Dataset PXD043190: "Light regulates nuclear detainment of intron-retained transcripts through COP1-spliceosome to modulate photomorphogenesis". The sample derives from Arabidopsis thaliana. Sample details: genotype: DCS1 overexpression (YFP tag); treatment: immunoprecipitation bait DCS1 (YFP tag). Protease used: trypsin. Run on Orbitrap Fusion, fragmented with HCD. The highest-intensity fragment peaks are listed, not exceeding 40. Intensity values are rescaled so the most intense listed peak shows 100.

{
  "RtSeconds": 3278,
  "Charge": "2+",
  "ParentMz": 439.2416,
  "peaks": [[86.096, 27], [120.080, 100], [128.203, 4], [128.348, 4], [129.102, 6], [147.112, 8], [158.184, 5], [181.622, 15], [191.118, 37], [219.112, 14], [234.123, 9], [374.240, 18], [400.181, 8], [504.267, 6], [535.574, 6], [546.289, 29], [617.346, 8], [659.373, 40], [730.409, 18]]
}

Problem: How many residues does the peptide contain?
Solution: 9 residues.

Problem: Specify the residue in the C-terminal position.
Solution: Lysine (K).

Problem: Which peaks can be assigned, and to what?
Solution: {"immonium F": 120.08, "y7": 659.37, "a2": 191.12, "y6": 546.29, "immonium L/I": 86.10, "y8": 730.41, "y4": 374.24, "b2": 219.11, "y1": 147.11, "y1-18": 129.10}

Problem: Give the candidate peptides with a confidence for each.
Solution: FAIGDGGLK - 99%

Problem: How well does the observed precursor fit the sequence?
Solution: m/z calculated: 439.2425. Resulting error: -2.1 ppm.

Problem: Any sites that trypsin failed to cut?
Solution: It has none.

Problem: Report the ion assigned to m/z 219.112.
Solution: m/z 219.112 is labelled b2, which refers to the first 2 residues (FA), charge 1+.